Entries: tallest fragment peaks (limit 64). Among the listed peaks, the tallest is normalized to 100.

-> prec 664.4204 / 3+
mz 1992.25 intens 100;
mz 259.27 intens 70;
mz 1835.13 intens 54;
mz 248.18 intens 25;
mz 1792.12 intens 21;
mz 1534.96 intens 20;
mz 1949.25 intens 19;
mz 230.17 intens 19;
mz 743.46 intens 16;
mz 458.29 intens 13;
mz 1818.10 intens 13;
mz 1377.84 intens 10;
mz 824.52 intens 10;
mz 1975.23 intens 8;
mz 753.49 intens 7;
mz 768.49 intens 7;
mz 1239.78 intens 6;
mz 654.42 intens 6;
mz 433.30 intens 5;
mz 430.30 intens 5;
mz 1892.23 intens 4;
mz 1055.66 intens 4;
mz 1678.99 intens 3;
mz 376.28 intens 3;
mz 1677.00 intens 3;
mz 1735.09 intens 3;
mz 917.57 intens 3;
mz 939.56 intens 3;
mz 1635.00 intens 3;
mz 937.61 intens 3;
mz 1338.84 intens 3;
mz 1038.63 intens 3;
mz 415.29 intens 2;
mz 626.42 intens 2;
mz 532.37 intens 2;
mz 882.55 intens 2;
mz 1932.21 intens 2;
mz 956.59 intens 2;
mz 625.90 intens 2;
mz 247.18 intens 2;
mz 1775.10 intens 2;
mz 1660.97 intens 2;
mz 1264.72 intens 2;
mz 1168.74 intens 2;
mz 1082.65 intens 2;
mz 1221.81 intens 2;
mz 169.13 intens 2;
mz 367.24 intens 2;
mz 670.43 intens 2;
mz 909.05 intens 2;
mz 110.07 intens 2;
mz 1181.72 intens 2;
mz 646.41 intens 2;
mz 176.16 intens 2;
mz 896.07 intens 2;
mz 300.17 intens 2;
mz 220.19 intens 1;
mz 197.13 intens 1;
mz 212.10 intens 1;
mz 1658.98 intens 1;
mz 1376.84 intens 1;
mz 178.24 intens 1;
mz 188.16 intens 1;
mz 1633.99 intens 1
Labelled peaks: 376.28 [y1], 433.30 [y2], 532.37 [y3], 646.41 [y4], 743.46 [y5], 956.59 [y7], 1055.66 [y8], 1168.74 [y9], 1239.78 [y10], 1338.84 [y11], 1534.96 [y13], 1892.23 [y14], 415.29 [y2-H2O], 882.55 [y6-NH3], 939.56 [y7-NH3], 1038.63 [y8-NH3], 230.17 [intact tag]
Match: [Acetyl]-GK[TMT6plex]PVVAIVGRPNVGK[TMT6plex] 0.90
Formula: C85[13C]8H161N23[15N]2O22 | Calculated monoisotopic mass: 1990.2457 Da | Error: -3.2 ppm | Share of listed intensity explained: 18% | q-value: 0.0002 | From protein: GTPase Der (der, P50743) | Order taken from the database: P3-V4, G9-R10

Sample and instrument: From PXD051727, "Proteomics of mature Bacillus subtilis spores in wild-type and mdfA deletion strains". In terms of species, the sample is from Bacillus subtilis PY79. Recorded for this sample: strain: PY79; material: mature spores; extract: high pH reversed-phase peptide fraction; fraction: 8. Protein digestion was performed with trypsin. Tandem mass spectra were obtained on Orbitrap Fusion.